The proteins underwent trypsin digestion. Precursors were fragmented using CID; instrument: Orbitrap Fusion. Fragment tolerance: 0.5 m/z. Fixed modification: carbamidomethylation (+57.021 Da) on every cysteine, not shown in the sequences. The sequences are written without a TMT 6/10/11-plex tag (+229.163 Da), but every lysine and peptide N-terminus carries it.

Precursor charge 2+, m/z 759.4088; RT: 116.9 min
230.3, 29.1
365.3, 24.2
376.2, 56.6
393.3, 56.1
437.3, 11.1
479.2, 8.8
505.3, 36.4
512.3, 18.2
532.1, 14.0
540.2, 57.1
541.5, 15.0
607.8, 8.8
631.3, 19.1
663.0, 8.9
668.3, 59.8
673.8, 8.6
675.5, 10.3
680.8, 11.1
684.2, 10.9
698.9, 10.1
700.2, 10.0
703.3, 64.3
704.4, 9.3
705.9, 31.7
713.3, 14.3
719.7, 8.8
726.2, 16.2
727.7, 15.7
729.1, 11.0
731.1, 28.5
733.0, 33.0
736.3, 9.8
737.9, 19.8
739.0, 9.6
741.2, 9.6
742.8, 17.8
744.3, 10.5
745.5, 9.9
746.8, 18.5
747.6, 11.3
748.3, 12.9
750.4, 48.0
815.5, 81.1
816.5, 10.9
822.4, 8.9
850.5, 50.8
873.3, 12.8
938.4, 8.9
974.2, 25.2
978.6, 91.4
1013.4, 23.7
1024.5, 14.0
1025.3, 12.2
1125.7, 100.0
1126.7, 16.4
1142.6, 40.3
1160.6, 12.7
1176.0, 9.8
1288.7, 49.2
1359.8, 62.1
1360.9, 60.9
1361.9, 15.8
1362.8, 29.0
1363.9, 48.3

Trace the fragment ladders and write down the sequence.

Precursor m/z 759.4088, charge 2+, neutral mass 1516.803 Da.

y series | from C-terminus | start H2O + H+ (19.018):
y1 376.2: +357.2 = K(+229.16)
y2 505.3: +129.1 = E
y3 668.3: +163.0 = Y
y4 815.5: +147.2 = F
y5 978.6: +163.1 = Y
y6 1125.7: +147.1 = F
Last y -> MH+ (whole peptide): 392.1 = Y with the terminal +229.16

In the b series, reading runs from the N-terminus and begins at a proton (1.007):
b1 393.3: +392.3 = Y with the terminal +229.16
b2 540.2: +146.9 = F
b3 703.3: +163.1 = Y
b4 850.5: +147.2 = F
b5 1013.4: +162.9 = Y
b6 1142.6: +129.2 = E
From the last b ion up to MH+ less water: 357.2 = K(+229.16)

The peptide in the match is YFYFYEK, at 1516.801 Da by calculation.

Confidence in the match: 99%
Peak assignments: [(1125.7, "y6"), (978.6, "y5"), (815.5, "y4"), (703.3, "b3"), (668.3, "y3"), (540.2, "b2"), (376.2, "y1"), (393.3, "b1"), (850.5, "b4"), (750.4, "p-H2O^2"), (1142.6, "b6"), (505.3, "y2"), (365.3, "a1"), (1013.4, "b5"), (512.3, "a2"), (1126.7, "y6 iso1"), (816.5, "y4 iso1"), (675.5, "a3"), (704.4, "b3 iso1")]